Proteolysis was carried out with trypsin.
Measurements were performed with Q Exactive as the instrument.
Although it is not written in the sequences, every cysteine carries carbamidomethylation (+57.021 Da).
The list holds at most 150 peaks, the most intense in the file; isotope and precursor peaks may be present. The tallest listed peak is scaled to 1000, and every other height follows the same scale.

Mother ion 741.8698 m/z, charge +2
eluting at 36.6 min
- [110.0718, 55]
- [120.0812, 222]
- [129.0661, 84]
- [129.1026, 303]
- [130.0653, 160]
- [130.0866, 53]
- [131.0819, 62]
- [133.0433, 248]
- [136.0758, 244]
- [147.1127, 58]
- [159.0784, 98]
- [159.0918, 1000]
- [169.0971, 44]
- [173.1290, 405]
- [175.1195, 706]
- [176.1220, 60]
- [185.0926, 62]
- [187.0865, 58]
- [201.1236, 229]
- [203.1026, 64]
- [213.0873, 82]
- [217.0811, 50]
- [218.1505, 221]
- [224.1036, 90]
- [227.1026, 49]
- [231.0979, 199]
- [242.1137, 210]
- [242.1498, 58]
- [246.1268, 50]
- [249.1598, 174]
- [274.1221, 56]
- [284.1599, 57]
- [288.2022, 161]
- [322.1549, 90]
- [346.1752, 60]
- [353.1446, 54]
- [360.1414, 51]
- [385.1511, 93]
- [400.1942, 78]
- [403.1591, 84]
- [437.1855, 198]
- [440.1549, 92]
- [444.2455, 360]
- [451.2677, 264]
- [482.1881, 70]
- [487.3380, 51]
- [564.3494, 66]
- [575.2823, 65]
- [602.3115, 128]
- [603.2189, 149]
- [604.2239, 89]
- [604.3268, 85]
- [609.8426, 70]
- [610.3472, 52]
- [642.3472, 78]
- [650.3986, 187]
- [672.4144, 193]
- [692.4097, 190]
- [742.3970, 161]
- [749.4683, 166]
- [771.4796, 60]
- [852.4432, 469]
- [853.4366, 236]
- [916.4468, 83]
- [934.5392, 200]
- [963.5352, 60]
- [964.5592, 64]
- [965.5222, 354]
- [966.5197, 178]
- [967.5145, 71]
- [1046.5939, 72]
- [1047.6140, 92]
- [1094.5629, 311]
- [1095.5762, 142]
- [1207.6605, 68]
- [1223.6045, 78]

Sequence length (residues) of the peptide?
Its length is 12 residues.

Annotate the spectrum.
  175.1195 y1 +R
  288.2022 y2 +L
  451.2677 y3 +Y
  564.3494 y4 +I
  692.4097 y5 +Q
  852.4432 y6 +C
  965.5222 y7 +I
  1094.5629 y8 +E
  1223.6045 y9 +E
  159.0784 b2 +GT
  242.1137 b3-H2O
  131.0819 a2
  360.1414 internal-TEE
  133.0433 immonium C(cam)
  136.0758 immonium Y
  176.1220 y1 isotope
  966.5197 y7 isotope
  967.5145 y7 2nd isotope

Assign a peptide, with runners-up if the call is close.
{"GTTEEICQIYLR": 0.99}

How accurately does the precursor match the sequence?
Error +4.5 ppm vs. calculated m/z 741.8665.

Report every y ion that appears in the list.
y1, y2, y3, y4, y5, y6, y7, y8 and y9.

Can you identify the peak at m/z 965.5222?
The signal at m/z 965.5222 is annotated y7: the last 7 residues (ICQIYLR), charge 1+.

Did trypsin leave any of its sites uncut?
Count: 0.